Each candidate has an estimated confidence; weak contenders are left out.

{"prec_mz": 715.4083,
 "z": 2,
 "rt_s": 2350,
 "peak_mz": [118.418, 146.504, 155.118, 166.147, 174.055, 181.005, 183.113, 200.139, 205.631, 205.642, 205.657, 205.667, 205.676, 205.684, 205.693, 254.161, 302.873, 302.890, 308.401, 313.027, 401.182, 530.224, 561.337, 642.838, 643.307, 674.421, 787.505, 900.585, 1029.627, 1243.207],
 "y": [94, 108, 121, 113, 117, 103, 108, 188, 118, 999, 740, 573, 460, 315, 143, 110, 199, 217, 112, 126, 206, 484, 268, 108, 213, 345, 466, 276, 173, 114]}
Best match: [Delta:H(2)C(2)]-KMDELLKAASLGK, 0.35
Precursor neutral mass: 1428.802 Da
Explained peaks:
b1	155.118
b3	401.182
b4	530.224
b5	643.307
y7	674.421
y8	787.505
y9	900.585
y10	1029.627

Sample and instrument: In terms of species, the sample is from Mus musculus. Conditions of this sample: treatment: IgG control pull-down. Digestion: trypsin. The instrument in this experiment was Q Exactive; ions were fragmented by HCD.